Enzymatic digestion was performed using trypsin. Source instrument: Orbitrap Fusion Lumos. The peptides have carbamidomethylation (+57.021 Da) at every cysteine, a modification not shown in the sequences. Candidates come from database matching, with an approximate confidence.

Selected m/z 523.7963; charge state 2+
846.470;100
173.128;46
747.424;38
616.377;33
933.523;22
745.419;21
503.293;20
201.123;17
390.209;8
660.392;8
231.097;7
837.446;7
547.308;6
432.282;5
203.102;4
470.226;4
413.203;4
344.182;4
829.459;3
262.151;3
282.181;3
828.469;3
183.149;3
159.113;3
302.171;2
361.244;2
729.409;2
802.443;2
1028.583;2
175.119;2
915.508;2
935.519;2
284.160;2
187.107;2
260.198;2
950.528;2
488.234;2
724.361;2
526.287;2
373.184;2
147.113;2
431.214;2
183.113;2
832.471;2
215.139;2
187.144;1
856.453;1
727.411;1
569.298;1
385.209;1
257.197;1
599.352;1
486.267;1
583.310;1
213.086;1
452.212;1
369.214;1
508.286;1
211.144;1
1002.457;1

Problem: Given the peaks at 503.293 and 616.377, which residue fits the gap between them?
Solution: With a residue mass of 113.084, leucine or isoleucine (L/I) matches the gap of 113.084.

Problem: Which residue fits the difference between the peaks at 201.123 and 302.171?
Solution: Observed 101.048, residue mass 101.048, matched to threonine (T).

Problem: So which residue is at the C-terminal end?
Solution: R (arginine).

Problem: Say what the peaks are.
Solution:
175.119  y1 +R
262.151  y2 +S
390.209  y3 +Q
503.293  y4 +L
616.377  y5 +L
745.419  y6 +E
846.470  y7 +T
201.123  b2 +SI
302.171  b3 +T
431.214  b4 +E
373.184  y3-17
486.267  y4-17
599.352  y5-17
727.411  y6-18
183.113  b2-18
284.160  b3-18
413.203  b4-18
526.287  b5-18
173.128  a2
187.144  internal-IT-28
203.102  internal-TE-28
213.086  internal-TE-18
215.139  internal-IT
231.097  internal-TE
344.182  internal-ITE

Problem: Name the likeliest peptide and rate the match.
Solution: SITELLQSR, probability 99%
Probably co-isolated: LSVSIDATIK (2+), giving y1 147.113, y2 260.198, y3 361.244, y4 432.282, y5 547.308, y6 660.392, y7 747.424, y9 933.523